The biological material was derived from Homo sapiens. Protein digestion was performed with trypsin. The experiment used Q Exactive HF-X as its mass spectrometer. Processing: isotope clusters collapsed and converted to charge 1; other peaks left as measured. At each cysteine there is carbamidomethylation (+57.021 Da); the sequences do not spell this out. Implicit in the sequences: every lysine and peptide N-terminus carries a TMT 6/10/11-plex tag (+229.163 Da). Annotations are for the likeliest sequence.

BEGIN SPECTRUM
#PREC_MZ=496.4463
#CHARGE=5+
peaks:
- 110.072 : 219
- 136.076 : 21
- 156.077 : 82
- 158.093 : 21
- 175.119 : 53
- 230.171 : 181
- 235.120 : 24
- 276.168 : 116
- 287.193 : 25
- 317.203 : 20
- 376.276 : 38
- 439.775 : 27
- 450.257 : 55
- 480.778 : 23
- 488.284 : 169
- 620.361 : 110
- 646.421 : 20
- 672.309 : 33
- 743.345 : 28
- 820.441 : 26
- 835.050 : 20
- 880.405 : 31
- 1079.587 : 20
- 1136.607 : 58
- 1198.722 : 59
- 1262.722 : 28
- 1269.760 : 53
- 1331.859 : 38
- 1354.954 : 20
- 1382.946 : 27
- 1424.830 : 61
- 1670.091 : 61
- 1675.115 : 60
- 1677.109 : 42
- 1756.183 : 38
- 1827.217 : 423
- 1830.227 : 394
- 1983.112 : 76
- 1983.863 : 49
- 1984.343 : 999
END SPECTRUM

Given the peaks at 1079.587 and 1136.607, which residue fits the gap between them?
A residue mass of 57.021, that of glycine (G), matches the observed gap of 57.020.

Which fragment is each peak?
175.119 → y1+
276.168 → y2+
672.309 → y6+
743.345 → y7+
880.405 → y8+
287.193 → b1+
450.257 → b2+
620.361 → b4+
1079.587 → b8+
1136.607 → b9+
158.093 → y1-NH3+
110.072 → imm(H)
136.076 → imm(Y)
230.171 → tag ion

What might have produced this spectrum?
GYLGPPHQGPPMHHASGHDTR
Certainty: 99%
Runners-up: n/a

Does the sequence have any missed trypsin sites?
Zero.

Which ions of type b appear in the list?
b1, b2, b4, b8 and b9.